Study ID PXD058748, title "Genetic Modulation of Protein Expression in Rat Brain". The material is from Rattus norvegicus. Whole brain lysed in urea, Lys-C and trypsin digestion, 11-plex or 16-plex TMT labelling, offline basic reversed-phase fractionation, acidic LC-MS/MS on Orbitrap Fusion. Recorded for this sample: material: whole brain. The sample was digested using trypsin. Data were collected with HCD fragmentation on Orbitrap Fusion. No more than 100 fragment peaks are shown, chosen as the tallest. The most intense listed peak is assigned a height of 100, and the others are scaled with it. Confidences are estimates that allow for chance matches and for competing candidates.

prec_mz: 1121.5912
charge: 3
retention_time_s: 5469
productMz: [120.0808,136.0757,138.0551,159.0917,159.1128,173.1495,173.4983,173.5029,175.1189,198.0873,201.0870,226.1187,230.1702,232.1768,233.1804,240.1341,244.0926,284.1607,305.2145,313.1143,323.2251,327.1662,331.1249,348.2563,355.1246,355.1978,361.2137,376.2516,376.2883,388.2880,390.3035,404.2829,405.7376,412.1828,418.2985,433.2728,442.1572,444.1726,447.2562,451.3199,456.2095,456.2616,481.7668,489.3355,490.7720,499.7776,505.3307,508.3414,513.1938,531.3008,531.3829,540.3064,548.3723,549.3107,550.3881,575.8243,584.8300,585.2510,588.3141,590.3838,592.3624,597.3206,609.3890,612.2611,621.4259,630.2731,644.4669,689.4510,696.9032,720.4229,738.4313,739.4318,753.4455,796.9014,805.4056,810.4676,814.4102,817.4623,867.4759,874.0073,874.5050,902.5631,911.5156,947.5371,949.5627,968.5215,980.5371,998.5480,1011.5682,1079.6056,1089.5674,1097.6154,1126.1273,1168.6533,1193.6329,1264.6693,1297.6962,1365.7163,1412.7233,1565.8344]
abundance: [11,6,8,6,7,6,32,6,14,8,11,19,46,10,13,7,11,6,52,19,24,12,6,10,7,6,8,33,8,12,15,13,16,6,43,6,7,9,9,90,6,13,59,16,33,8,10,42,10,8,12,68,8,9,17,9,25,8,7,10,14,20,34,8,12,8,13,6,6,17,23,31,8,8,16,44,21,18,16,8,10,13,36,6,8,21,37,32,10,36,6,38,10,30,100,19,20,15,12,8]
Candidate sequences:
- [TMTpro]-LSSFATSVAEDQSVASLTAPQTEETGK[TMTpro]	0.99
Mods: a TMTpro tag on the N-terminus and a TMTpro tag on K27 | Chemical formula: C132[13C]14H238N32[15N]4O53 | Error: +3.9 ppm | Share of listed intensity explained: 54% | Backbone bonds with an ion: 21 of 26 | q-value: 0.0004
Assigned peaks: 451.3199 (y1) | 508.3414 (y2) | 609.3890 (y3) | 738.4313 (y4) | 867.4759 (y5) | 968.5215 (y6) | 1193.6329 (y8) | 597.3206 (y8^2) | 1264.6693 (y9) | 1365.7163 (y10) | 1565.8344 (y12) | 418.2985 (b1) | 505.3307 (b2) | 592.3624 (b3) | 739.4318 (b4) | 810.4676 (b5) | 911.5156 (b6) | 998.5480 (b7) | 1097.6154 (b8) | 1168.6533 (b9) | 1297.6962 (b10) | 1412.7233 (b11) | 720.4229 (y4-H2O) | 588.3141 (y8-H2O^2) | 980.5371 (b7-H2O) | 1079.6056 (b8-H2O) | 390.3035 (a1) | 201.0870 (int. AE) | 226.1187 (int. PQ) | 244.0926 (int. DQ) | 313.1143 (int. DQS-H2O) | 327.1662 (int. PQT) | 331.1249 (int. DQS) | 444.1726 (int. AEDQ) | 456.2095 (int. PQTE) | 585.2510 (int. PQTEE) | 120.0808 (immonium F) | 305.2145 (intact tag)